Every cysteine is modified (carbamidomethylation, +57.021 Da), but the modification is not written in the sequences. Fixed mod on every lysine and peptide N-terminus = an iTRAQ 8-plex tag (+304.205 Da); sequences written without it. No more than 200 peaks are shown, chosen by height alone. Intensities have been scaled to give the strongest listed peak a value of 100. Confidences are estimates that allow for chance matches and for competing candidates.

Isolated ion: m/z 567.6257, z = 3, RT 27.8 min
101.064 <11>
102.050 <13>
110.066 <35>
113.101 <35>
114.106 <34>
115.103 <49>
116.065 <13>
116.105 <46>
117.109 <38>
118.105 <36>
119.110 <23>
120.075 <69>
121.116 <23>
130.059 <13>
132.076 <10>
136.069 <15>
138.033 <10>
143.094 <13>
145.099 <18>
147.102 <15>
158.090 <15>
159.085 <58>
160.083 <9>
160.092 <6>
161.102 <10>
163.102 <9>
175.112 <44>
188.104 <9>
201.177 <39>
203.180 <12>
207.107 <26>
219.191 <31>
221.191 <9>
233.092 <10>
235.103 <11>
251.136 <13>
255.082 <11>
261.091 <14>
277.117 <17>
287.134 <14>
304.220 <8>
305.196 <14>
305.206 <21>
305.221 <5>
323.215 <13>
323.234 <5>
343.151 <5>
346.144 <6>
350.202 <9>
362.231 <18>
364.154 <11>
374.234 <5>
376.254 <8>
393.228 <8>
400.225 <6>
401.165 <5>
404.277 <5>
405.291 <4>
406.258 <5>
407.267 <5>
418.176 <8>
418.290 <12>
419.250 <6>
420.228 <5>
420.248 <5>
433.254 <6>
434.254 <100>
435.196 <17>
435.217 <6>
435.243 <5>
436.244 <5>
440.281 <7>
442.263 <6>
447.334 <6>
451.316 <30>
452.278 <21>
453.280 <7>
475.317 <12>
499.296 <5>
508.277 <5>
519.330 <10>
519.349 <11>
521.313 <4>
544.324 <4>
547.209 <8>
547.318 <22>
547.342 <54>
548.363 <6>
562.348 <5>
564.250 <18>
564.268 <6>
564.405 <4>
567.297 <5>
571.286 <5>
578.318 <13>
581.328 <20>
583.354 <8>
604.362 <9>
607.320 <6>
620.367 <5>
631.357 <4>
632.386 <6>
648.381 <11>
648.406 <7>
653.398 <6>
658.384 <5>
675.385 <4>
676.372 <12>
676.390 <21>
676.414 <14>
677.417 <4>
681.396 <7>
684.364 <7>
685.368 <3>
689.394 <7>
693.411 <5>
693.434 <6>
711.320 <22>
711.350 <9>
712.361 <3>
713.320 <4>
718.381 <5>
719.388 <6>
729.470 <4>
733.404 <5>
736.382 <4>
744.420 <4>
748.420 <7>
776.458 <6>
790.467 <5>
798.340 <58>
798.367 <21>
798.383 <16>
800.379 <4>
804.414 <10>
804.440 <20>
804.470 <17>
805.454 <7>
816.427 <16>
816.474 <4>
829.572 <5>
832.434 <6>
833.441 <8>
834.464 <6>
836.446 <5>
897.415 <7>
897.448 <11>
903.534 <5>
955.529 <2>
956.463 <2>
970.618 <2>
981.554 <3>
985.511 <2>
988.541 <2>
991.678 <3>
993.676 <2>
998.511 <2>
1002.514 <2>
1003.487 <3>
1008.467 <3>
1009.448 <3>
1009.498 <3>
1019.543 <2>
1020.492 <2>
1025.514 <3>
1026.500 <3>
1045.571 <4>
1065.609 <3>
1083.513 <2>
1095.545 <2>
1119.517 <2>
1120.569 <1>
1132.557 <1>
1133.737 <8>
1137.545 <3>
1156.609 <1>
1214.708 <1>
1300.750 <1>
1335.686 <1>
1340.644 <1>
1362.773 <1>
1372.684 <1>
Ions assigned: 114.106 tag reporter, 115.103 tag reporter, 116.105 tag reporter, 117.109 tag reporter, 118.105 tag reporter, 119.110 tag reporter, 121.116 tag reporter, 158.090 y1-NH3, 287.134 y2-NH3, 406.258 a1, 418.176 y3-NH3, 434.254 b1, 435.196 y3, 519.349 a2, 547.209 y4-NH3, 547.342 b2, 564.250 y4, 648.381 a3, 658.384 b3-H2O, 676.390 b3, 711.320 y5, 798.340 y6, 804.440 b4, 897.415 y7, 1008.467 y8-NH3, 1120.569 b7-NH3
Best match: ELEQVSFEMER
Certainty: very high
Runners-up: n/a
Modified residues: only the fixed ones; Chemical formula: C66[13C]7H117N18[15N]O25S; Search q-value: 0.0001; Observed mass: 1699.855 Da

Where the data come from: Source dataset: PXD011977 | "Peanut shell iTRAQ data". Biological source: Arachis hypogaea. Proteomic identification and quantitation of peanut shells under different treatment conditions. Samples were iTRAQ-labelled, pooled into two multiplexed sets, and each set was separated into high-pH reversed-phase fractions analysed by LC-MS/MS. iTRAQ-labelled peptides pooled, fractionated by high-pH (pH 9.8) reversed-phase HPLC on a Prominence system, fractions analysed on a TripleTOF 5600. The sample: run type: fraction series; material: shell; extract: high-pH reversed-phase peptide fraction; itraq channels: mixed treatment conditions. Digestion: trypsin. Data acquired on TripleTOF 5600.